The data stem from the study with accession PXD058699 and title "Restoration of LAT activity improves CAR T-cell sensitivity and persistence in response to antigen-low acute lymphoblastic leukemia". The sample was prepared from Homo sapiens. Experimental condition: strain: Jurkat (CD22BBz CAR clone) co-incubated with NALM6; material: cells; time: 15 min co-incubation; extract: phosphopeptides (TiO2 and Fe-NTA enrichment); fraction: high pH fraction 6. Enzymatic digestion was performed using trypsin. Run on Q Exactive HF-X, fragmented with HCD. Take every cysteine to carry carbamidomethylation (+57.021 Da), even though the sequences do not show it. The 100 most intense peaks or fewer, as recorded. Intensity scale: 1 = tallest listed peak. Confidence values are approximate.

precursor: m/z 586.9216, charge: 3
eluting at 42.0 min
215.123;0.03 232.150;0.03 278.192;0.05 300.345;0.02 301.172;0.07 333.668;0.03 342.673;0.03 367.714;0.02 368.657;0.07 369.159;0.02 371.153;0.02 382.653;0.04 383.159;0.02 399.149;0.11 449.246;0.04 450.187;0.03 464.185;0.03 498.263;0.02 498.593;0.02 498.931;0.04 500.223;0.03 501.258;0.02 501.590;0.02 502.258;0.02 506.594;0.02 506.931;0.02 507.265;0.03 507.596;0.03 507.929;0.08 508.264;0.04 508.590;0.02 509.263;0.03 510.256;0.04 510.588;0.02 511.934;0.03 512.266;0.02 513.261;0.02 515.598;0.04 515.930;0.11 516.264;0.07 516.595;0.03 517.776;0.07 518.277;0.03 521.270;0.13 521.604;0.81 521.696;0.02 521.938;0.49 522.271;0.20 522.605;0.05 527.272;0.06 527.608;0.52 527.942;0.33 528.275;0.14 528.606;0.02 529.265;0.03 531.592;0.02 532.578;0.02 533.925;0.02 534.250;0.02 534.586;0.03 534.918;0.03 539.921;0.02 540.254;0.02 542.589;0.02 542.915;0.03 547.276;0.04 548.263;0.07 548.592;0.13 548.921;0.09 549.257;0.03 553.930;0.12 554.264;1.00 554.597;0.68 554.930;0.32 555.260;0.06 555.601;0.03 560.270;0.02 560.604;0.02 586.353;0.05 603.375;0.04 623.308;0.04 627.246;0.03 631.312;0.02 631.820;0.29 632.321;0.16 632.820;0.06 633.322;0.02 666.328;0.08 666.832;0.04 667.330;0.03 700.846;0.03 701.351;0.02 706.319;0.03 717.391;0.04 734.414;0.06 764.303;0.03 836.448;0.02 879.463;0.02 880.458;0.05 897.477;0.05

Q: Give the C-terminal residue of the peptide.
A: Arginine, R.

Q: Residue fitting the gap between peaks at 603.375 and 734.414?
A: The residue matching the gap of 131.039 is methionine (M), residue mass 131.040.

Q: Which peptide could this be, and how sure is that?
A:
  S[+79.9663]R[+6.0201]S[+79.9663]PMHYMYR[+6.0201]PR[+6.0201], secure

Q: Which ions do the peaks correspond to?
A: 278.192 (y2); 603.375 (y4); 734.414 (y5); 367.714 (y5 2+); 897.477 (y6); 449.246 (y6 2+); 517.776 (y7 2+); 631.820 (y9 2+); 717.391 (y5-NH3); 880.458 (y6-NH3); 623.308 (y9-NH3 2+); 666.328 (y10-H3PO4 2+); 706.319 (y10-H2O 2+); 232.150 (b2-H3PO4); 399.149 (b3-H3PO4); 627.246 (b5-H3PO4); 764.303 (b6-H3PO4); 382.653 (b6-H3PO4 2+); 464.185 (b7-H3PO4 2+); 554.264 (precursor-H3PO4 3+); 383.159 (b6-H3PO4 2+ M+1); 518.277 (y7 2+ M+1); 554.597 (precursor-H3PO4 3+ M+1); 554.930 (precursor-H3PO4 3+ M+2); 555.260 (precursor-H3PO4 3+ M+3); 632.321 (y9 2+ M+1); 632.820 (y9 2+ M+2); 633.322 (y9 2+ M+3); 666.832 (y10-H3PO4 2+ M+1); 667.330 (y10-H3PO4 2+ M+2)

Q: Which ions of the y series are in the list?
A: y2, y4, y5, y6, y7 and y9.